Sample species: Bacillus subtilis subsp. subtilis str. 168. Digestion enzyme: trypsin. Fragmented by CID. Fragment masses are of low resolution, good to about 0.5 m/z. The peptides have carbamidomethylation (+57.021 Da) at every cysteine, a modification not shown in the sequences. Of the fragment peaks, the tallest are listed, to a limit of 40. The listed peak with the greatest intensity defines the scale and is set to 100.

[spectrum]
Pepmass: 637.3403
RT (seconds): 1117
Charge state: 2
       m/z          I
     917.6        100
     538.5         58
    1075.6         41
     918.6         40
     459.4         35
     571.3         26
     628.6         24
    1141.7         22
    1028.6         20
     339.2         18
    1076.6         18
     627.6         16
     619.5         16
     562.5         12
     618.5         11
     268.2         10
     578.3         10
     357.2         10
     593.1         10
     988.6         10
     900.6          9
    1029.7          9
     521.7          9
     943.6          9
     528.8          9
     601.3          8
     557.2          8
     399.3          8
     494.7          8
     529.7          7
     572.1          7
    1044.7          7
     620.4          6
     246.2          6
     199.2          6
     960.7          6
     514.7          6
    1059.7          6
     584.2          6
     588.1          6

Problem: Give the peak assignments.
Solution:
- b2, 199.2
- y2, 246.2
- b3-H2O, 268.2
- b4-H2O, 339.2
- b4, 357.2
- y8^2, 459.4
- y9^2, 494.7
- y10^2, 538.5
- y11^2, 588.1
- precursor-H2O^2, 628.6
- y8, 917.6
- y8 13C, 918.6
- y9, 988.6
- b10, 1028.6
- b10 13C, 1029.7
- y10, 1075.6
- y10 13C, 1076.6
- b11, 1141.7

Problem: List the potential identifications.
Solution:
- VVSAPSTRTEIN | 99%

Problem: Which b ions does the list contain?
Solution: b2, b4, b10 and b11.

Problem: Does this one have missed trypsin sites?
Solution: 1 skipped, after R8.